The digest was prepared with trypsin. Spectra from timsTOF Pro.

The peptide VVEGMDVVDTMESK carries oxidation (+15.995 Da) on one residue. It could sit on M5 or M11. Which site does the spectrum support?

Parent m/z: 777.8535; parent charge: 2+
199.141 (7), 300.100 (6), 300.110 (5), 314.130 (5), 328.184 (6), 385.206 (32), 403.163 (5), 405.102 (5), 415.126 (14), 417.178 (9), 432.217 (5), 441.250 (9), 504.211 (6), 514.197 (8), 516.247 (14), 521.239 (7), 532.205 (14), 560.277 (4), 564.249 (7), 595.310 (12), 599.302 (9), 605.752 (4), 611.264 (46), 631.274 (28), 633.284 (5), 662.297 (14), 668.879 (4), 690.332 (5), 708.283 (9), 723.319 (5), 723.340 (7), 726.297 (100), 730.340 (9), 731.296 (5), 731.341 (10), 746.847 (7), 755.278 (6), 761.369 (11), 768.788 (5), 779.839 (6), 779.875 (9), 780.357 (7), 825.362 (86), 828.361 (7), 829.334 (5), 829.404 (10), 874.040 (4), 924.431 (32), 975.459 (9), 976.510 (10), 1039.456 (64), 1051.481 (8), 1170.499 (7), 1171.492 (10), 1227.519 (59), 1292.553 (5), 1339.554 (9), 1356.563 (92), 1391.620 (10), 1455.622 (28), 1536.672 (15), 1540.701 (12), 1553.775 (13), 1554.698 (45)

The modification is located at M11, i.e. VVEGMDVVDTM(ox)ESK. Evidence: y6 at 726.297, y7 at 825.362 and y9 at 1039.456. Fits M11. Does not fit M5.

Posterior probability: 99%
Fragment matches:
- 611.264: y5
- 726.297: y6
- 825.362: y7
- 924.431: y8
- 1039.456: y9
- 1170.499: y10
- 1227.519: y11
- 1356.563: y12
- 1455.622: y13
- 199.141: b2
- 328.184: b3
- 385.206: b4
- 516.247: b5
- 631.274: b6
- 730.340: b7
- 829.404: b8
- 662.297: y6-64
- 708.283: y6-18
- 761.369: y7-64
- 975.459: y9-64
- 605.752: y11-17(2+)
- 1292.553: y12-64
- 1391.620: y13-64
- 1554.698: precursor
- 403.163: int GMDV
- 417.178: int VEGM
- 1171.492: y10+i